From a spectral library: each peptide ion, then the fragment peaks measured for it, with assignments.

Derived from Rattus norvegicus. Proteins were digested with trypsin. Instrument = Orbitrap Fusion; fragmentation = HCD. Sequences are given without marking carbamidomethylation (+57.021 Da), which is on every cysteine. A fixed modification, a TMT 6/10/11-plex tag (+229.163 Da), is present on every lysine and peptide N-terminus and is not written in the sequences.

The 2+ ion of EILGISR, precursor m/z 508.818
120.08	16	?
158.09	21	y1-NH3
175.12	53	y1
193.63	9	?
226.12	12	?
230.17	54	tag ion
245.12	23	y2-NH3
248.18	22	?
262.15	8	y2
284.20	8	int ILG
305.16	8	?
317.20	29	?
323.17	13	?
331.22	24	a1
359.21	47	b1
376.28	10	?
408.26	7	?
430.29	11	?
432.26	12	y4
444.30	16	a2
472.30	40	b2
473.25	13	?
490.28	42	?
499.81	17	parent-H2O^2
545.34	15	y5
577.35	9	?
582.35	10	?
585.38	27	b3
611.37	7	?
639.37	42	?
642.40	100	b4
658.42	32	y6
715.39	13	?
727.49	12	a5
755.49	17	b5
772.41	15	?
787.47	13	?
858.50	43	?
861.51	28	?
862.51	36	?
Conf.: almost certain, 99%

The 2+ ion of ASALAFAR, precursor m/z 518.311
120.08	40	F immonium
136.08	19	?
158.09	23	y1-NH3
175.12	74	y1
191.12	11	int AF-CO
219.11	7	int AF
229.13	19	y2-NH3
230.17	65	tag ion
246.16	7	y2
248.18	29	?
273.21	14	a1
301.21	13	b1
321.16	8	?
329.24	11	?
343.20	8	int SALA
376.20	14	y3-NH3
376.28	20	?
388.24	16	b2
431.28	9	a3
442.32	20	?
447.31	9	?
459.28	54	b3
514.32	16	?
544.37	24	a4
559.28	8	?
572.36	81	b4
585.36	29	?
615.40	8	a5
643.40	100	b5
648.38	10	y6
698.44	13	?
735.41	22	y7
762.47	8	a6
790.47	24	b6
806.45	23	?
860.46	7	?
863.47	9	?
877.49	70	?
880.50	42	?
881.50	46	?
Conf.: almost certain, 99%

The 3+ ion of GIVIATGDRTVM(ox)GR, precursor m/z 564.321
133.04	9	?
158.09	8	y1-NH3
175.12	13	y1
205.64	9	?
230.17	37	tag ion
232.14	8	y2
248.18	7	?
254.15	8	?
258.12	7	?
285.65	19	?
287.19	9	b1
299.65	14	?
301.21	16	?
336.20	22	?
342.20	9	?
372.28	13	a2
376.28	10	?
400.28	36	b2
410.27	9	?
438.27	30	?
463.31	9	?
471.35	9	a3
499.34	59	b3
507.29	9	?
515.29	15	y5-CH4SO
528.31	10	?
532.33	16	?
542.99	100	parent-CH4SO^3
570.30	9	?
574.34	11	?
598.30	17	?
612.43	30	b4
642.90	53	?
683.47	15	b5
734.91	17	?
735.42	23	?
826.42	11	?
927.46	10	?
956.56	8	b8
998.50	16	?
Conf.: almost certain, 99%

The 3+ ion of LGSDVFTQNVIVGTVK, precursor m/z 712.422
120.08	37	F immonium
185.16	6	?
225.10	6	?
226.08	8	?
230.11	14	int TQ
230.17	29	tag ion
231.11	10	?
243.11	9	int QN
248.18	6	?
327.13	6	?
344.16	11	int TQN
376.28	56	y1
451.26	6	?
452.26	9	?
466.26	18	?
474.77	8	?
475.26	13	?
475.34	23	y2
530.29	9	?
571.33	6	?
576.39	19	y3
578.80	7	?
587.31	6	?
596.31	13	?
599.33	8	?
602.34	89	b4
615.40	12	y4-H2O
633.41	69	y4
645.85	14	?
673.41	8	a5
701.40	100	b5
714.47	10	y5-H2O
732.48	47	y5
820.48	12	a6
845.57	28	y6
848.47	74	b6
931.51	18	b7-H2O
949.52	26	b7
1077.58	15	b8
1191.62	20	b9
Conf.: almost certain, 99%

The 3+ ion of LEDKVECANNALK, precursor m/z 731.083
173.15	6	?
175.12	5	?
186.15	5	?
188.16	7	?
229.17	5	?
230.17	100	tag ion
248.18	17	?
315.26	8	a1
343.25	12	b1
359.21	6	?
376.28	39	y1
386.26	5	?
472.30	8	b2
472.80	8	b4^2
489.36	14	y2
508.33	9	?
522.33	4	b5^2
547.28	6	?
560.40	10	y3
572.85	7	?
586.85	13	b6^2
587.32	25	b3
621.36	5	?
652.87	9	?
666.87	9	b7^2
674.44	6	y4
688.39	6	?
702.39	7	b8^2
725.41	6	parent-NH3^3
726.37	5	?
728.38	8	?
759.41	10	b9^2
802.97	7	y10^2
816.43	18	b10^2
851.95	5	b11^2
859.52	4	y6
1008.55	5	?
1017.06	6	?
1017.56	10	?
1148.59	4	y8
Conf.: almost certain, 99%